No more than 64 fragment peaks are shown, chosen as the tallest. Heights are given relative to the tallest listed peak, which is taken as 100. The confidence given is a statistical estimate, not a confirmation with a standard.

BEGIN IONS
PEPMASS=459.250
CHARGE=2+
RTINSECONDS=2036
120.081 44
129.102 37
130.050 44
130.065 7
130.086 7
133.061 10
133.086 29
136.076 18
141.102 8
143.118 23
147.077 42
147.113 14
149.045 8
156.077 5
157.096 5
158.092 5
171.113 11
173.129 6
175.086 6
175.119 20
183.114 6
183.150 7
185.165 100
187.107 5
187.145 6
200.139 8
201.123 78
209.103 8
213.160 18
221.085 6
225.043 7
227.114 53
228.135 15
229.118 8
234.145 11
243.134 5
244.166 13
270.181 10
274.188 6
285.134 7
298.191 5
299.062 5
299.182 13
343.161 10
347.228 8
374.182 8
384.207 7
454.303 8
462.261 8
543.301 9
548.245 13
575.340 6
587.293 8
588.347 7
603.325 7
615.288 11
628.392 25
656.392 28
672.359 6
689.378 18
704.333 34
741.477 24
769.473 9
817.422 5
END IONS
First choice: DLNLDLSK
Confidence: strong, 85%
Modified residues: none | Formula: C39H68N10O15 | Calculated monoisotopic mass: 916.4866 Da | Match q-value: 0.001 | Protein's organism: Mus musculus | Neutral mass: 916.485 Da | Cleavage: one end was not made by the enzyme | Residues whose order the peaks leave open: D1-L2, L4-D5
Peak identities: 129.102 -> y1-H2O, 130.086 -> y1-NH3, 147.113 -> y1, 201.123 -> a2, 229.118 -> b2, 234.145 -> y2, 343.161 -> b3, 347.228 -> y3, 575.340 -> y5, 672.359 -> y6-NH3, 689.378 -> y6

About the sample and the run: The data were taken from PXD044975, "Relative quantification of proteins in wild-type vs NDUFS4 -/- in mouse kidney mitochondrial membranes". This sample is of Mus musculus origin. Conditions of this sample: material: kidney mitochondrial membranes; genotype: wild type; health: healthy; time: age 4-5 weeks. Digestion protease: trypsin. Instrument: Q Exactive HF (fragmentation by HCD).